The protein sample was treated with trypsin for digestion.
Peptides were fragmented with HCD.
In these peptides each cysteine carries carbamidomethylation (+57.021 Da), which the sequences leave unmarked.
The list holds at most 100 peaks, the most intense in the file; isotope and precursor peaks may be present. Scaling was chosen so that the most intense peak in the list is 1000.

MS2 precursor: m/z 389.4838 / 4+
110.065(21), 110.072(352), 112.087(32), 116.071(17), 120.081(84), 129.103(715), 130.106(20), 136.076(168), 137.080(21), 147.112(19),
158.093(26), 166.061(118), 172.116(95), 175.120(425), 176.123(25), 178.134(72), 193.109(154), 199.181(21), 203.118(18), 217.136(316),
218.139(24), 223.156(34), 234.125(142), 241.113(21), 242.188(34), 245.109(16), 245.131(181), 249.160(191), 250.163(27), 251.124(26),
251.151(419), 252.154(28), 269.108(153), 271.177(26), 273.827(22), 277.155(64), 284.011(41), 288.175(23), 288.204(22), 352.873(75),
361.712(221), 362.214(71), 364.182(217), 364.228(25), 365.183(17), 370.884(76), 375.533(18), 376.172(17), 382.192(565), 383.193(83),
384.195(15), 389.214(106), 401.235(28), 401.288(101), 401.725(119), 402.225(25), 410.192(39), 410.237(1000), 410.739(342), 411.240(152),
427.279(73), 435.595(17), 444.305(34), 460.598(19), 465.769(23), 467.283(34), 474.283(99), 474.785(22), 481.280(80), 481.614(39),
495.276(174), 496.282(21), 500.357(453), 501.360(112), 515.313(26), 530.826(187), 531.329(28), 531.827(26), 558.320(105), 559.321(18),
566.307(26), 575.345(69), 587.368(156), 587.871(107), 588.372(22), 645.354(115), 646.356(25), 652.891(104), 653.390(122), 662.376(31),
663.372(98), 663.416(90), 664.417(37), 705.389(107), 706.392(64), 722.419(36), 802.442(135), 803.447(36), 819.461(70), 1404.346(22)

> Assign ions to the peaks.
175.120 [y1 +R], 444.305 [y3 +LR], 575.345 [y4 +M], 288.175 [y4++], 722.419 [y5 +F], 361.712 [y5++], 819.461 [y6 +P], 410.237 [y6++], 273.827 [y6+++], 474.283 [y7++ +K], 530.826 [y8++ +L], 587.368 [y9++ +I], 652.891 [y10++ +M], 435.595 [y10+++], 481.280 [y11+++ +H], 251.151 [b2 +LH], 382.192 [b3 +M], 495.276 [b4 +I], 158.093 [y1-NH3], 427.279 [y3-NH3], 558.320 [y4-NH3], 705.389 [y5-NH3], 802.442 [y6-NH3], 401.725 [y6-NH3++], 465.769 [y7-NH3++], 364.182 [b3-H2O], 223.156 [a2], 467.283 [a4], 217.136 [internal MI-CO], 241.113 [internal HM-CO], 242.188 [internal LK], 245.131 [internal MI], 269.108 [internal HM], 376.172 [internal PFM], 401.235 [internal MLR], 645.354 [internal PFMLR], 110.072 [imm H], 112.087 [imm R-NH3], 120.081 [imm F], 176.123 [y1 isotope], 218.139 [internal MI-CO isotope], 252.154 [b2 isotope], 362.214 [y5++ isotope], 365.183 [b3-H2O isotope], 383.193 [b3 isotope], 384.195 [b3 2nd isotope], 402.225 [y6-NH3++ isotope], 410.739 [y6++ isotope], 411.240 [y6++ 2nd isotope], 474.785 [y7++ isotope], 481.614 [y11+++ isotope], 496.282 [b4 isotope], 531.329 [y8++ isotope], 531.827 [y8++ 2nd isotope], 559.321 [y4-NH3 isotope], 587.871 [y9++ isotope], 588.372 [y9++ 2nd isotope], 646.356 [internal PFMLR isotope], 653.390 [y10++ isotope], 706.392 [y5-NH3 isotope], 803.447 [y6-NH3 isotope]

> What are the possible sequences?
LHMILKPFMLRR
Confidence: secure, 98%
Lower-ranked matches: nothing close

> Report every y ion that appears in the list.
y1, y3, y4, y5, y6, y7, y8, y9, y10 and y11.

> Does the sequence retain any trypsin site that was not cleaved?
1, after R11.